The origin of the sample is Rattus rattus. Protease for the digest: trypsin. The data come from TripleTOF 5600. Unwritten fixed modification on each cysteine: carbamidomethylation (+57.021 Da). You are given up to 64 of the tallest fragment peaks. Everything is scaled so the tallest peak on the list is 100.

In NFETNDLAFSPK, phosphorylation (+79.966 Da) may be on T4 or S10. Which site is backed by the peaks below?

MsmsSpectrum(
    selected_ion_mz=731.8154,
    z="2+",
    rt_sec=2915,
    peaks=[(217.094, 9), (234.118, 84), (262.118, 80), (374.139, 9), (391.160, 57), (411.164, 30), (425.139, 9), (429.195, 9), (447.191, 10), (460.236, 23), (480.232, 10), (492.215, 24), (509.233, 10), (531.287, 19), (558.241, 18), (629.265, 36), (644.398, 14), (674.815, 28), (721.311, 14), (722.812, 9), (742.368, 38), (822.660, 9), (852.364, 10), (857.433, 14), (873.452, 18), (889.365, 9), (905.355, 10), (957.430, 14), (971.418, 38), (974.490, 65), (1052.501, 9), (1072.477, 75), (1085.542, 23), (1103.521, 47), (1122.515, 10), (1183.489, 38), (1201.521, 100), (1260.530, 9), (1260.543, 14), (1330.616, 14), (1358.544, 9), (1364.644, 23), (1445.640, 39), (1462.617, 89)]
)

y5 at 629.265, y6 at 742.368 and y8 at 971.418: consistent with S10, not with T4. Site: S10. Peptide: NFETNDLAFS(+79.97)PK.

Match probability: 99%
Labelled peaks: 262.118 b2 | 374.139 b3-NH3 | 391.160 b3 | 411.164 y3 | 429.195 y7^2 | 492.215 b4 | 531.287 y5-H3PO4 | 558.241 y4 | 629.265 y5 | 722.812 precursor-H2O^2 | 742.368 y6 | 873.452 y8-H3PO4 | 971.418 y8 | 974.490 y9-H3PO4 | 1072.477 y9 | 1103.521 y10-H3PO4 | 1183.489 y10-H2O | 1201.521 y10